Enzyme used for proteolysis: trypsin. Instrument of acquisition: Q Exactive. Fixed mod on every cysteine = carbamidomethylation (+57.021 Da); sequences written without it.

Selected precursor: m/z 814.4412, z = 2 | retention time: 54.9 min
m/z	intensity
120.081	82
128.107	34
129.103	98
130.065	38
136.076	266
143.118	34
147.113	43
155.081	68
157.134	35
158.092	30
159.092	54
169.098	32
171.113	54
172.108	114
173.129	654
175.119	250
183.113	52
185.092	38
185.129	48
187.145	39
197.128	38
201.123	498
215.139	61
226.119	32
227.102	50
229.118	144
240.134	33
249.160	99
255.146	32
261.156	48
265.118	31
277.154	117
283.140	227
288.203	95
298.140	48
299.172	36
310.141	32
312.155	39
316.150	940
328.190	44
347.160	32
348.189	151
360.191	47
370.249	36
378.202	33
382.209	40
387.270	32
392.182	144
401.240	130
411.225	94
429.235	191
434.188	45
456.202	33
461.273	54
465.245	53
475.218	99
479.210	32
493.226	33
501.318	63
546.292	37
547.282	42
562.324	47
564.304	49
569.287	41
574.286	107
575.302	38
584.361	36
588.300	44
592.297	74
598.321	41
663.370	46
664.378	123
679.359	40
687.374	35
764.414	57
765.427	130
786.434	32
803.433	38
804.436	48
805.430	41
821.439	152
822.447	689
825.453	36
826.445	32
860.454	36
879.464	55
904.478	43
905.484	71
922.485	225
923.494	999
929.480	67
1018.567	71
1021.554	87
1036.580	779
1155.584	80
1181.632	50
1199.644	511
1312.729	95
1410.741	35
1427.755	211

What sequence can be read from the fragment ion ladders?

Precursor m/z 814.4412 at 2+ works out to 1626.868 Da neutral mass.

y fragments, read from the C-terminus, starting with one water and one proton (19.018):
y1 175.119: +156.101 = R
y2 288.203: +113.084 = L/I
y3 387.270: +99.067 = V
y4 501.318: +114.048 = N
y5 664.378: +163.060 = Y
y6 765.427: +101.049 = T
y7 822.447: +57.020 = G
y8 923.494: +101.047 = T
y9 1036.580: +113.086 = L/I
y10 1199.644: +163.064 = Y
y11 1312.729: +113.085 = L/I
y12 1427.755: +115.026 = D
Last y ion to whole peptide (MH+): 200.12 = a mass that would fit L/I + S, or T + V

Stepping through the b ions from the N-terminus, beginning from a proton (1.007):
b2 201.123: +200.116 = a mass that would fit L/I + S, or T + V
b3 316.150: +115.027 = D
b4 429.235: +113.085 = L/I
b5 592.297: +163.062 = Y

These steps get as far as (200.116 Da)DLYLTGTYNVLR, leaving the gaps open. Each L may be isoleucine.

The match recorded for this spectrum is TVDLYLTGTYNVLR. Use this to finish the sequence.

The gap of 200.116 is TV, calculated 200.116.
Peptide mass: 1626.862 Da (calculated).

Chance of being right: 99%
Fragment annotation:
mz,ion
136.076,imm. Y
158.092,y1-17
173.129,a2
175.119,y1
183.113,b2-18
187.145,int. LT-28
197.128,int. LT-18
201.123,b2
215.139,int. LT
229.118,int. DL
249.160,int. LY-28
265.118,int. TY
277.154,int. LY
288.203,y2
298.140,b3-18
316.150,b3
328.190,int. VDL
360.191,int. YLT-18
370.249,y3-17
378.202,int. YLT
387.270,y3
392.182,int. DLY
401.240,a4
411.225,b4-18
429.235,b4
501.318,y4
564.304,a5
574.286,b5-18
592.297,b5
664.378,y5
687.374,b6-18
765.427,y6
804.436,y7-18
805.430,parent-18(2+)
822.447,y7
905.484,y8-18
923.494,y8
1018.567,y9-18
1036.580,y9
1181.632,y10-18
1199.644,y10
1312.729,y11
1410.741,y12-17
1427.755,y12